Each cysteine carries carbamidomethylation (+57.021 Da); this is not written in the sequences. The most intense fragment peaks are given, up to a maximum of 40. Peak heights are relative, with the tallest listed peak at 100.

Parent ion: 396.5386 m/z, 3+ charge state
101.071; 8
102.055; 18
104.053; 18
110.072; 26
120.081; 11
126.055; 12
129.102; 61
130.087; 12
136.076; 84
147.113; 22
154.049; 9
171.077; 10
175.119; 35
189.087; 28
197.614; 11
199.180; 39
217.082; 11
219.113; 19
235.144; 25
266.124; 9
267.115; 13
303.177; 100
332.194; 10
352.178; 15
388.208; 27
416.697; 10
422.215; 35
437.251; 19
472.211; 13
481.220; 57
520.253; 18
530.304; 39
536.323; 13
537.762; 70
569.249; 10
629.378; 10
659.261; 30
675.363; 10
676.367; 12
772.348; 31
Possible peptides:
1. LLEEERDQR	firm
Modifications: none | Chemical formula: C48H82N16O19 | Calculated mass: 1186.5942 Da | Cleavages seen: 6 of 8 | Precursor neutral mass: 1186.594 Da
Annotation:
- 303.177: y2
- 537.762: y8++
- 481.220: y7++
- 199.180: a2
- 175.119: y1
- 102.055: Imm-E
- 352.178: y5++
- 472.211: y7-H2O++
- 416.697: y6++
- 101.071: Imm-Q

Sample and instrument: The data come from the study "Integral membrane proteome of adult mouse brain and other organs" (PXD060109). Derived from Mus musculus. Sample conditions: genotype: wild type; material: intestine; extract: integral membrane fraction (carbonate-extracted); time: adult. Digestion was done with trypsin.